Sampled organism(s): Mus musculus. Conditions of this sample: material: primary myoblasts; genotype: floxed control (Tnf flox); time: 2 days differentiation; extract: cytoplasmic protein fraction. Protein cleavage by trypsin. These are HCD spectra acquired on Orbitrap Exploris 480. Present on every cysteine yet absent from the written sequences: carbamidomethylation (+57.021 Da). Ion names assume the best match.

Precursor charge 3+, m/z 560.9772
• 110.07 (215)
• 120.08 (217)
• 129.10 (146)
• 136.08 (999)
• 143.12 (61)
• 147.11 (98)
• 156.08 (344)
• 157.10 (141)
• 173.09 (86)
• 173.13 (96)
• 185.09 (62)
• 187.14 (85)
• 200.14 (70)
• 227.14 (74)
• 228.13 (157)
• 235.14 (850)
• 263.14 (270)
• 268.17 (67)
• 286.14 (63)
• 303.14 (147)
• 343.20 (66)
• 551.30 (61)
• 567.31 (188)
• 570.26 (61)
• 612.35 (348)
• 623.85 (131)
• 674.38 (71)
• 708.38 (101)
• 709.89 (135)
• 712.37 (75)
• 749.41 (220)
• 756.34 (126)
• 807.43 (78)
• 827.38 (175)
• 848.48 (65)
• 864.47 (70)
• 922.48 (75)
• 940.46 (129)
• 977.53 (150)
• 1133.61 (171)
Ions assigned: 156.08 -> y1 +H | 303.14 -> y2 +F | 612.35 -> y5 +PLV | 749.41 -> y6 +H | 848.48 -> y7 +V | 977.53 -> y8 +E | 1133.61 -> y10 +GV | 567.31 -> y10 2+ | 623.85 -> y11 2+ +L | 674.38 -> y12 2+ +T | 709.89 -> y13 2+ +A | 263.14 -> b2 +YV | 235.14 -> a2 | 129.10 -> GV-CO internal | 157.10 -> GV internal | 173.09 -> AT internal | 286.14 -> GVE internal | 343.20 -> ATLG internal | 110.07 -> imm H | 120.08 -> imm F | 136.08 -> imm Y
Likeliest peptide: YVATLGVEVHPLVFH
Reliability: secure, 99%
PTMs: none
Elemental formula: C81H121N19O20
Explained intensity: 74%
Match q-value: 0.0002
Protein match: GTP-binding nuclear protein Ran (Ran, P62827)
Protein positions: 39-53
Measured neutral mass: 1679.910 Da
Peptide ends: one end was not made by the enzyme